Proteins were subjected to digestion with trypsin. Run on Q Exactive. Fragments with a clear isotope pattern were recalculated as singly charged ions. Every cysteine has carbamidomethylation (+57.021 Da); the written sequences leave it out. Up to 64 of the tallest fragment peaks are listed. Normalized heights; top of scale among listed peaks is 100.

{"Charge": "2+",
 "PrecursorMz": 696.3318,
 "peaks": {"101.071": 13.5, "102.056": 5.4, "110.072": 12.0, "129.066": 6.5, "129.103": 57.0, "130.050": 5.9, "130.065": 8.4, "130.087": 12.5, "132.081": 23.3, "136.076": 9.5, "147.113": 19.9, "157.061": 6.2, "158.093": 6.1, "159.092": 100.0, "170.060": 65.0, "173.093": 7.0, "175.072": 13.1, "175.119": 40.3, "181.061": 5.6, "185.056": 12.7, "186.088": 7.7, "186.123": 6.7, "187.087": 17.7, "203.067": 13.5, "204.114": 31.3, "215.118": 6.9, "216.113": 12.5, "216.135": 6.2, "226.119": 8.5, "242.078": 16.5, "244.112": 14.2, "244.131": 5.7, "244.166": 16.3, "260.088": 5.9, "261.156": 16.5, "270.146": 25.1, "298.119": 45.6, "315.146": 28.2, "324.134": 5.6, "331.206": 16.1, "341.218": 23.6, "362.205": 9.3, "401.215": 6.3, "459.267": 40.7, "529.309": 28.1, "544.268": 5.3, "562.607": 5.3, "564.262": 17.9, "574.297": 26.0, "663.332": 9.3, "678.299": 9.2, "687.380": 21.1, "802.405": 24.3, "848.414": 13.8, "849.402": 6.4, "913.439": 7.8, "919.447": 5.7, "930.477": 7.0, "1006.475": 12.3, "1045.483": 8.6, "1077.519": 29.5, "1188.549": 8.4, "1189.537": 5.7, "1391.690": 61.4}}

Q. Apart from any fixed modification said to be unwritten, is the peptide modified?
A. No reportable modification.

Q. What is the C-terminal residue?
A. Lysine (K).

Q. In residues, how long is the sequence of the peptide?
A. Residue count: 13.

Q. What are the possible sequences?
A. WQASAGQVSDTNK - 99%

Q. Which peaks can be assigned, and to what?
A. 101.071 [Imm-Q], 129.103 [y1-H2O], 130.087 [y1-NH3], 147.113 [y1], 159.092 [Imm-W], 244.131 [y2-NH3], 261.156 [y2], 298.119 [b2-NH3], 315.146 [b2], 362.205 [y3], 564.262 [y5], 663.332 [y6], 848.414 [y8], 919.447 [y9], 1006.475 [y10], 1077.519 [y11], 1188.549 [y12-NH3]

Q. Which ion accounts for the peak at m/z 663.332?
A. Identity of m/z 663.332: y6 - the last 6 residues (VSDTNK), charge 1+.

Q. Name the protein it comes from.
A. Lysine-specific demethylase 5B (KDM5B, Q9UGL1), residues 1291 to 1303.

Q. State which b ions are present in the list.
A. b2.